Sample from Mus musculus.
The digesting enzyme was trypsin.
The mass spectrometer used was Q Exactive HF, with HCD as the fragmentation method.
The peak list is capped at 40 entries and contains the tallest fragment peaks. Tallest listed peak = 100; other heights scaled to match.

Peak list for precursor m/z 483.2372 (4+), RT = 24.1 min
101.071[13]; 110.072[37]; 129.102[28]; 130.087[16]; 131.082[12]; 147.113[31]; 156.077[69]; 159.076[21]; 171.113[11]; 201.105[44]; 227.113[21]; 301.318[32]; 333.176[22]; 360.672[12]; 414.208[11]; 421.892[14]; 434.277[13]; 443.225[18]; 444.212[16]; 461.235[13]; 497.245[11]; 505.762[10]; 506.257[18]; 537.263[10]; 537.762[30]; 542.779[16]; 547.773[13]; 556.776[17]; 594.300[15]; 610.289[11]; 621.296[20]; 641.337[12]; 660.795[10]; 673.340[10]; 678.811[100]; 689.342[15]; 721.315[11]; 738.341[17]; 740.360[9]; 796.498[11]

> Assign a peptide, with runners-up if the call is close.
DNVRREGPSTEDIQGEK - confident, 99%

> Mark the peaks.
| m/z | ion |
|---|---|
| 101.071 | imm. Q |
| 129.102 | y1-H2O |
| 130.087 | y1-NH3 |
| 147.113 | y1 |
| 333.176 | y3 |
| 414.208 | b7^2 |
| 443.225 | y4-H2O |
| 444.212 | y4-NH3 |
| 461.235 | y4 |
| 497.245 | b9-H2O^2 |
| 506.257 | b9^2 |
| 547.773 | b10-H2O^2 |
| 556.776 | b10^2 |
| 621.296 | b11^2 |
| 678.811 | b12^2 |
| 689.342 | y6 |

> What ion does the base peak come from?
The signal at m/z 678.811 is annotated b12^2: the first 12 residues (DNVRREGPSTED), charge 2+.